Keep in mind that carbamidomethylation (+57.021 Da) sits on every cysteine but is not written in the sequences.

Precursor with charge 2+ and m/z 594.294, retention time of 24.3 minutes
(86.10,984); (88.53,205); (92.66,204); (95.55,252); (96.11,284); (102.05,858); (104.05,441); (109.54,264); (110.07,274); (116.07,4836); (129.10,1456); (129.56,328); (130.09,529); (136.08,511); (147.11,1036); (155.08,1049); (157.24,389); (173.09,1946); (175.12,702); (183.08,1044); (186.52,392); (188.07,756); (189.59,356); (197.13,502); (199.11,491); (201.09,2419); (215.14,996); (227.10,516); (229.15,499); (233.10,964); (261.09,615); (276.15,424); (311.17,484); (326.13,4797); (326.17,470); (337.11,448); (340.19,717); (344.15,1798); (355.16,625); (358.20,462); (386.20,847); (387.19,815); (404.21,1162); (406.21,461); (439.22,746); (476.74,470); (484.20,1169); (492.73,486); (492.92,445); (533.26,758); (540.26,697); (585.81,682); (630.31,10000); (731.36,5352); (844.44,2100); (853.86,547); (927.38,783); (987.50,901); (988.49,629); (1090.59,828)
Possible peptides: unknown
Neutral mass: 1186.573 Da

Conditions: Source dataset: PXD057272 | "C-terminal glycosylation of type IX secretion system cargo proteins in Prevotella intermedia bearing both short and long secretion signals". In terms of species, the sample is from Prevotella intermedia ATCC 25611 = DSM 20706. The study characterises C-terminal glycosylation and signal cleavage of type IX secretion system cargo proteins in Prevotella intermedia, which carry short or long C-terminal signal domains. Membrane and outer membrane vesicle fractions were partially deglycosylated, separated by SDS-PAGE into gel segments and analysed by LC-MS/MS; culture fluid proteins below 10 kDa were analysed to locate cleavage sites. Recorded for this sample: strain: ATCC 25611; medium: brain-heart infusion and tryptic soy broth with hemin, vitamin K and cysteine; time: 24 h growth. Protease used: trypsin. Spectrometer: Orbitrap Fusion Lumos.